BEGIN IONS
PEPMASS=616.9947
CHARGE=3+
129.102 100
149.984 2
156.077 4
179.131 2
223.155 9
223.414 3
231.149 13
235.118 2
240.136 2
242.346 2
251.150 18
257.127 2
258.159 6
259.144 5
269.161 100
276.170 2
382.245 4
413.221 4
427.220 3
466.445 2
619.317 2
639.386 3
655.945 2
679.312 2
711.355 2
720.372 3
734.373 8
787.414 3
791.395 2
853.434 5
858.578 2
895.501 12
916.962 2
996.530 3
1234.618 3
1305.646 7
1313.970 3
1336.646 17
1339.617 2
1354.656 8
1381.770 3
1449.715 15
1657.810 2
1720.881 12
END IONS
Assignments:
  269.161 y2
  382.245 y3
  639.386 y6
  895.501 y9
  787.414 y16 2+
  1720.881 y17
  276.170 b2
  619.317 b6
  853.434 b8
  427.220 b8 2+
  1354.656 b14
  734.373 b15 2+
  251.150 y2-H2O
  258.159 b2-H2O
  259.144 b2-NH3
  1336.646 b14-H2O
  1449.715 b15-H2O
  235.118 int(PH)
  257.127 int(AGQ)
First choice: KFAGQSPHTGAQGSLIHL
Match probability: 0.99
Modifications: none
Calculated mass: 1847.9642 Da
Precursor error: -1.1 ppm
Cleavages seen: 9 of 17
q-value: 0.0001
Source protein: Ferritin, Dps family protein (dps3, A0A060HM71)
Protein positions: 184-201
Species: Nitrososphaera viennensis

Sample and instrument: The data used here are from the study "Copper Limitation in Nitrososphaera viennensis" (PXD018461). The sample was taken from Nitrososphaera viennensis EN76. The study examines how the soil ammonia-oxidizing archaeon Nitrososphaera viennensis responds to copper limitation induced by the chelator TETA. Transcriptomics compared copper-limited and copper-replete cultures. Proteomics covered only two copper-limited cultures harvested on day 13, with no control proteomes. Proteins were cut into peptides with trypsin. For these measurements the instrument was Q Exactive Plus. Peaks come from MaxQuant's processed lists, in which most multiply charged fragments are given as 1+.